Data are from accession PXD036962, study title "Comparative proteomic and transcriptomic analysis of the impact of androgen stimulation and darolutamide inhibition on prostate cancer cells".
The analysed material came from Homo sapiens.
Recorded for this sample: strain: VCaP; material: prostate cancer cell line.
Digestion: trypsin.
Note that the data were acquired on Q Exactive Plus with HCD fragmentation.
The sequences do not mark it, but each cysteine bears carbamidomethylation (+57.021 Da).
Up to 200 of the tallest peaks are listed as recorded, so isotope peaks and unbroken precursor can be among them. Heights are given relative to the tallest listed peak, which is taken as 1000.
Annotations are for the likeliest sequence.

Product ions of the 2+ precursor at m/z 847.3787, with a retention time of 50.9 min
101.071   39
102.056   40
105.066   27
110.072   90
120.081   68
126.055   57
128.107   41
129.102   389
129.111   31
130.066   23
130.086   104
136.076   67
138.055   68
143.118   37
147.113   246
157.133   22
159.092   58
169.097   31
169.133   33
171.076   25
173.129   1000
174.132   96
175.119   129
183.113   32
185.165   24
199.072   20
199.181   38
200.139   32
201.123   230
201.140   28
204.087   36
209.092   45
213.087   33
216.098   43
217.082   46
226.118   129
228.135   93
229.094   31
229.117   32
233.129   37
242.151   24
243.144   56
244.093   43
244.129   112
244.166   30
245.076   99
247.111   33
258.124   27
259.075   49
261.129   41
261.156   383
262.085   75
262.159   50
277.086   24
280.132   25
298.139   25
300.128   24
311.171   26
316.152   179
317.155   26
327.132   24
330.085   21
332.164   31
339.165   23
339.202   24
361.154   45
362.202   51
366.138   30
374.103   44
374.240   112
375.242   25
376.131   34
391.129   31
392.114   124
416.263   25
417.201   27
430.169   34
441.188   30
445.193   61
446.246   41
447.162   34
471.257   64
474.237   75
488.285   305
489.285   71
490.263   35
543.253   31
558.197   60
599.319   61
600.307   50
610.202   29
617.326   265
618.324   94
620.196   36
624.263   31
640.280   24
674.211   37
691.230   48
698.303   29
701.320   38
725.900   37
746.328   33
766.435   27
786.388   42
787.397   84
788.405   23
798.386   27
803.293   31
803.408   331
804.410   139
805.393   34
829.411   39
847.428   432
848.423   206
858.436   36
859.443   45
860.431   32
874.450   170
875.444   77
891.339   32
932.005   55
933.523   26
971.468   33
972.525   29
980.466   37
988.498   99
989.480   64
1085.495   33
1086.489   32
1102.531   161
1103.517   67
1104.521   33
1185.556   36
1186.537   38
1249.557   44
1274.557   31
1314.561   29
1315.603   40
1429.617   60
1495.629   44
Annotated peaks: 173.129 a2, 129.102 y1-H2O, 261.156 y2, 803.408 y6, 488.285 y4, 617.326 y5, 147.113 y1, 201.123 b2, 316.152 b3, 874.450 y7, 1102.531 y9, 804.410 y6 iso1, 392.114 int(DEM(ox)), 374.240 y3, 244.129 y2-NH3, 130.086 y1-NH3, 988.498 y8, 245.076 int(DE), 174.132 a2 iso1, 618.324 y5 iso1, 228.135 int(NL), 262.085 int(M(ox)N), 489.285 y4 iso1, 471.257 y4-NH3, 599.319 y5-H2O, 445.193 b4, 159.092 Imm-W, 243.144 y2-H2O, 600.307 y5-NH3, 262.159 y2 iso1, 259.075 int(EM(ox)-H2O), 217.082 int(DE-CO), 374.103 int(DEM(ox)-H2O), 1249.557 y10, 244.093 int(EN), 216.098 int(EN-CO), 786.388 y6-NH3, 102.056 Imm-E, 376.131 int(M(ox)NN), 1085.495 y9-NH3, 971.468 y8-NH3, 1086.489 y9-NH3 iso1, 200.139 int(NL-CO), 891.339 b8, 183.113 b2-H2O, 229.117 int(ID), 229.094 int(NN), 803.293 b7-NH3, 543.253 y9-NH3 2+, 391.129 int(EM(ox)N), 417.201 a4, 258.124 int(AW), 317.155 b3 iso1, 298.139 b3-H2O, 375.242 y3 iso1, 300.128 int(NNA), 277.086 int(EM(ox))
Hits:
  SIDEM(ox)NNAWENLNK (very strong)
Modified residues: oxidation on M5
Chemical formula: C70H108N20O27S
Theoretical neutral mass: 1692.7413 Da
Mass error: +0.9 ppm
Matched intensity: 61%
Bonds covered: 12 of 13
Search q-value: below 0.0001
Neutral mass: 1692.743 Da
Residues the ladder does not order: S1-I2